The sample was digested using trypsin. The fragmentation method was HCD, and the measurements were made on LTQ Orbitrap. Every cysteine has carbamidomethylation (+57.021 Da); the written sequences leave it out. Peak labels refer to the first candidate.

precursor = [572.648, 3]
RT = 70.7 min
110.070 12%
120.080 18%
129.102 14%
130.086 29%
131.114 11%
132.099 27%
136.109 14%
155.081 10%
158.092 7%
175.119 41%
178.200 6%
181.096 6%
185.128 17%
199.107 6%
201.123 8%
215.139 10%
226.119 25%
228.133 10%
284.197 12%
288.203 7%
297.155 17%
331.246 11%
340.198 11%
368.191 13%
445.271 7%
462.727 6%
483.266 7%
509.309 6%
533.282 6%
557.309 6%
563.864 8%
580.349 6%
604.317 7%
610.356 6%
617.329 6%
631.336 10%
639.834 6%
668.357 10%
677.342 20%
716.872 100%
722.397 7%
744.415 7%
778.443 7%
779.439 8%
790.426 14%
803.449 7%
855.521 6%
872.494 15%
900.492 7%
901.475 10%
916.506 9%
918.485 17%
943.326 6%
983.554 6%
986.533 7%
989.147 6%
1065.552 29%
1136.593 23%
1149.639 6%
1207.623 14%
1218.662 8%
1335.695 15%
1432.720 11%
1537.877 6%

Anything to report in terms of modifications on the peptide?
Yes, as follows: dimethylation on the N-terminus and dimethylation on K15.

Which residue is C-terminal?
Arginine (R)

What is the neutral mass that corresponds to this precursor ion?
With 1.00728 as the proton mass, (m/z − 1.00728) × 3 = 1714.922 Da.

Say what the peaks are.
immonium F at 120.08, internal-PG at 155.08, y1-NH3 at 158.09, y1 at 175.12, b2 at 185.13, internal-PGA at 226.12, b3 at 284.20, internal-PGAA at 297.16, y2 at 331.25, internal-PGAAA at 368.19, b6 at 509.31, y8²⁺ at 533.28, b7 at 580.35, y10²⁺ at 604.32, y11²⁺ at 639.83, y5 at 677.34, y13²⁺ at 716.87, y6 at 790.43, y7 at 918.49, y8 at 1065.55, y9 at 1136.59, y10 at 1207.62, y12 at 1335.70

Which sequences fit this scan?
{"[+28.0313]-VGVPGAAAFQLGCEK[+28.0313]R": "fairly high, 90%"}

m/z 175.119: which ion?
m/z 175.119 is labelled y1, which refers to the last residue (R), charge 1+.

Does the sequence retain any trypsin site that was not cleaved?
Zero.

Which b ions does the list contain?
b2, b3, b6 and b7.